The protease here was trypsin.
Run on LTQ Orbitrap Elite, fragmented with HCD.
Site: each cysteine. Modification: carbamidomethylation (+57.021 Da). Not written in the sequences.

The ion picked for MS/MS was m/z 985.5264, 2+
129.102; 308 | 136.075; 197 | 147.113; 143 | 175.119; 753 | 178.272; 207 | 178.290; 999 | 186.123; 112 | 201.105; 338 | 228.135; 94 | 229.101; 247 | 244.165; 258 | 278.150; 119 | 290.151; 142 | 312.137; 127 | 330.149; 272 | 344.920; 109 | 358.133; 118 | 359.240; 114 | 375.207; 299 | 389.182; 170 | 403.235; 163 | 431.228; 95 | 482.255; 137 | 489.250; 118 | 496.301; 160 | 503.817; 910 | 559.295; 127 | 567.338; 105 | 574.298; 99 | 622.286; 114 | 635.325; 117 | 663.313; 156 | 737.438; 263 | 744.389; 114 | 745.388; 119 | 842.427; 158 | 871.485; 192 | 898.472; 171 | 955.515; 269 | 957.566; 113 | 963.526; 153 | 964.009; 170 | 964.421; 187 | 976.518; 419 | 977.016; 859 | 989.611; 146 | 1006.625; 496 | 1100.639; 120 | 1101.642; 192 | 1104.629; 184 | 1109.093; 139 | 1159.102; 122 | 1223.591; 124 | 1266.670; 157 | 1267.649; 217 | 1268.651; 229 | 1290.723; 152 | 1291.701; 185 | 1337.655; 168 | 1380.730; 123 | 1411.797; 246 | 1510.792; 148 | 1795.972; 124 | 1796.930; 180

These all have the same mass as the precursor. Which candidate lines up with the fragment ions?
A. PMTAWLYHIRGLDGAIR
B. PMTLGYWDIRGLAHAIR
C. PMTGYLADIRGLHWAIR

Chosen: B (PMTLGYWDIRGLAHAIR).

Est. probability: 99%
Interpreted peaks: [(136.075, "imm(Y)"), (175.119, "y1"), (201.105, "a2"), (229.101, "b2"), (312.137, "b3-H2O"), (330.149, "b3"), (359.240, "y3"), (496.301, "y4"), (503.817, "y9^2"), (567.338, "y5"), (635.325, "a6"), (663.313, "b6"), (737.438, "y7"), (871.485, "y15^2"), (898.472, "b16^2"), (964.421, "b8"), (976.518, "parent-H2O^2"), (977.016, "parent-NH3^2"), (989.611, "y9-NH3"), (1006.625, "y9"), (1104.629, "y10-NH3"), (1290.723, "y11-NH3"), (1510.792, "y13-NH3")]